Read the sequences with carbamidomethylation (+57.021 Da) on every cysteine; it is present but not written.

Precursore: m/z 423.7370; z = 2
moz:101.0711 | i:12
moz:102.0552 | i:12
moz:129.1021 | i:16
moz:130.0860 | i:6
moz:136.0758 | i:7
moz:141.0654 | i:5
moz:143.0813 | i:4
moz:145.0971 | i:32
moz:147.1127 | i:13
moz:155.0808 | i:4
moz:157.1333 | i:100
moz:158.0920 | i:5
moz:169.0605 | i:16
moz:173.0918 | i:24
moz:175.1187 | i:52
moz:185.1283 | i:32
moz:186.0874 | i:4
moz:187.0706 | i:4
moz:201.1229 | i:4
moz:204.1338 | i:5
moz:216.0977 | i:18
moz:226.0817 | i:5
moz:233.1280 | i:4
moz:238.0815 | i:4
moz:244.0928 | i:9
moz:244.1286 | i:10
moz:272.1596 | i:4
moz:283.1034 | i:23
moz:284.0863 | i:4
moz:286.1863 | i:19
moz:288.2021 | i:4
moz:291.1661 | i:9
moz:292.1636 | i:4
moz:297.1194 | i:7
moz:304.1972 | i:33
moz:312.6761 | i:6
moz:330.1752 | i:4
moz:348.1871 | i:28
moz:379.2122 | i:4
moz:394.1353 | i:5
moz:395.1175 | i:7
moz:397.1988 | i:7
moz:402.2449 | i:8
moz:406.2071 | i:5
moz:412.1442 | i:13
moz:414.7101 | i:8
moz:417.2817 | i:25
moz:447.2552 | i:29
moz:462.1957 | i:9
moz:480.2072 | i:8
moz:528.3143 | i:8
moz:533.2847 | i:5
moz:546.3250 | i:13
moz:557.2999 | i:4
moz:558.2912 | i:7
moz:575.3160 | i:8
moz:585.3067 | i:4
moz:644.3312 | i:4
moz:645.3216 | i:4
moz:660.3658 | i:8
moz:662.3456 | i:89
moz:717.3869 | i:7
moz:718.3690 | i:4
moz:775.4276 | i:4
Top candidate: ALSQVGSGK [almost certain, 99%]
Chemical formula: C35H63N11O13 | Cleavages seen: 8 of 8 | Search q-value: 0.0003 | Residues whose order the peaks leave open: none
Assigned peaks: 101.07 = imm Q, 129.10 = y1-H2O, 130.09 = y1-NH3, 147.11 = y1, 157.13 = a2, 185.13 = b2, 201.12 = internal LS, 204.13 = y2, 216.10 = internal SQ, 244.13 = internal VGS, 272.16 = b3, 291.17 = y3, 330.18 = y4-H2O, 348.19 = y4, 379.21 = y8-H2O++, 447.26 = y5, 557.30 = y6-H2O, 558.29 = y6-NH3, 575.32 = y6, 644.33 = y7-H2O, 645.32 = y7-NH3, 662.35 = y7, 775.43 = y8

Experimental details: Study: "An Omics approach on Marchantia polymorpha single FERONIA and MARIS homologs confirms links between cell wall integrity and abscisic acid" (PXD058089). Sample from Marchantia polymorpha. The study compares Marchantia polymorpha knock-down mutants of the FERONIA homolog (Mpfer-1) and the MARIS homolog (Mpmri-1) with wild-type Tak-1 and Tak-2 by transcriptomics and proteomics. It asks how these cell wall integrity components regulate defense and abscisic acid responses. The proteins underwent trypsin digestion. Acquisition: HCD on Q Exactive Plus.